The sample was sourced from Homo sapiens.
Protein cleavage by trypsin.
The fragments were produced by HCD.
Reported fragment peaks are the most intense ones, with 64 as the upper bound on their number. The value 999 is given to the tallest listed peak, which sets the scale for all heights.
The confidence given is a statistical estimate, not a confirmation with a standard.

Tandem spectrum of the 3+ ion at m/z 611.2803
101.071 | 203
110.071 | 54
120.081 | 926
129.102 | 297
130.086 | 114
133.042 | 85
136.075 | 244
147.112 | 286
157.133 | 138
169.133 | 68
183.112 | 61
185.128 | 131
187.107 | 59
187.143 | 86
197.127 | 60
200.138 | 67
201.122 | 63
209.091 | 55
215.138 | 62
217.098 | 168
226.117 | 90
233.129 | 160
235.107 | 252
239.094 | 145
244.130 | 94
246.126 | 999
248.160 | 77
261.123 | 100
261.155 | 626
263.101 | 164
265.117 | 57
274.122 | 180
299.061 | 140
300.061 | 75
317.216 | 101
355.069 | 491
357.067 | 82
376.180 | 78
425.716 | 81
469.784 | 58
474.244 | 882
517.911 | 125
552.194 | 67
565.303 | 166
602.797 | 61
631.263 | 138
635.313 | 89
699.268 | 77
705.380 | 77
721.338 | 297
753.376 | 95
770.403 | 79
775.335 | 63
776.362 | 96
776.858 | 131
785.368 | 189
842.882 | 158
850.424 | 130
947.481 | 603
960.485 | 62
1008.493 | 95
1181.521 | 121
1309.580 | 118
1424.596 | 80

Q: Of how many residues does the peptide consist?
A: Peptide length = 15 residues.

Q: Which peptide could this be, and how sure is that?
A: FDQGDTTRLVC(cam)YN(deam)NK
Probability: 98%

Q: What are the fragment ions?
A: 147.112 (y1), 261.155 (y2), 376.180 (y3), 699.268 (y5), 635.313 (y10²⁺), 721.338 (y12²⁺), 785.368 (y13²⁺), 842.882 (y14²⁺), 263.101 (b2), 129.102 (y1-H2O), 130.086 (y1-NH3), 244.130 (y2-NH3), 776.362 (y13-H2O²⁺), 776.858 (y13-NH3²⁺), 235.107 (a2), 101.071 (imm(Q)), 120.081 (imm(F)), 133.042 (imm(C(cam))), 136.075 (imm(Y))

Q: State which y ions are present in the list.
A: y1, y2, y3, y5, y10, y12, y13 and y14.